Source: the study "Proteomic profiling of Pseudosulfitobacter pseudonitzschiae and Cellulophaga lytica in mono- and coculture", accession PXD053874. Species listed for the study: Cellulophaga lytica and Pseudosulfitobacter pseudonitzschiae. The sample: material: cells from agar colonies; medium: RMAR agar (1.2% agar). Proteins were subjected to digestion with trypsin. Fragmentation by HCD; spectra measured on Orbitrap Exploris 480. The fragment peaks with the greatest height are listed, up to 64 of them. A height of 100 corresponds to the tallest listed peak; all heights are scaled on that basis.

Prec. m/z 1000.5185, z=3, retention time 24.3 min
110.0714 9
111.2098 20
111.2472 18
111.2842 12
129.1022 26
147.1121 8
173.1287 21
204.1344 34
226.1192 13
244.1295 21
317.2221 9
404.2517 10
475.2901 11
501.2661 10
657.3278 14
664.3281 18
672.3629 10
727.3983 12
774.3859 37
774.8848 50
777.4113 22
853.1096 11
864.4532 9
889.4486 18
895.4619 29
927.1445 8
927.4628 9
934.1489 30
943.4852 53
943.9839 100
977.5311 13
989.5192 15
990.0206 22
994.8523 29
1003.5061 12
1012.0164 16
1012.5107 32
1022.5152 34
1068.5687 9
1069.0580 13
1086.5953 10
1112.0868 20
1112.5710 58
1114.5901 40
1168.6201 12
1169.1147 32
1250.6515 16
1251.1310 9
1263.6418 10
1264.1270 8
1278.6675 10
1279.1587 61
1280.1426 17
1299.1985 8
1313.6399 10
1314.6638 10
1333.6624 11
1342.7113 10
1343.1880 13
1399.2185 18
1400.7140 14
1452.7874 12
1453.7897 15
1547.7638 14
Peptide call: SIDKGYISLHPAGIPHGPHPGTYEASIGK (firm)
Mods: none; Monoisotopic mass: 2998.5301 Da; Mass error: +1.2 ppm; Share of listed intensity explained: 66%; Backbone bonds with an ion: 16 of 28; Neutral mass: 2998.534 Da; Order not shown by the fragments: S1-D3, P11-I14, P15-H16, G17-H19, P20-E24
Assigned peaks:
110.0714 9 H immonium
111.2098 20 n/a
111.2472 18 n/a
111.2842 12 n/a
129.1022 26 y(1)-H2O
147.1121 8 y(1)
173.1287 21 a(2)
204.1344 34 y(2)
226.1192 13 PAG internal
244.1295 21 DK internal
317.2221 9 y(3)
404.2517 10 y(4)
475.2901 11 y(5)
501.2661 10 b(5)
657.3278 14 y(13)++
664.3281 18 b(6)
672.3629 10 n/a
727.3983 12 n/a
774.3859 37 y(15)++
774.8848 50 y(15)++ iso1
777.4113 22 b(7)
853.1096 11 n/a
864.4532 9 b(8)
889.4486 18 n/a
895.4619 29 n/a
927.1445 8 n/a
927.4628 9 n/a
934.1489 30 n/a
943.4852 53 y(19)++
943.9839 100 y(19)++ iso1
977.5311 13 b(9)
989.5192 15 b(19)++
990.0206 22 b(19)++ iso1
994.8523 29 precursor-NH3+++
1003.5061 12 y(20)-NH3++
1012.0164 16 y(20)++
1012.5107 32 y(20)++ iso1
1022.5152 34 y(10)
1068.5687 9 y(21)++
1069.0580 13 n/a
1086.5953 10 a(10)
1112.0868 20 y(22)++
1112.5710 58 n/a
1114.5901 40 b(10)
1168.6201 12 y(23)++
1169.1147 32 y(23)++ iso1
1250.6515 16 n/a
1251.1310 9 n/a
1263.6418 10 n/a
1264.1270 8 n/a
1278.6675 10 y(25)++
1279.1587 61 n/a
1280.1426 17 n/a
1299.1985 8 n/a
1313.6399 10 y(13)
1314.6638 10 n/a
1333.6624 11 b(26)-NH3++
1342.7113 10 y(26)++
1343.1880 13 n/a
1399.2185 18 n/a
1400.7140 14 n/a
1452.7874 12 b(14)
1453.7897 15 b(14) iso1
1547.7638 14 y(15)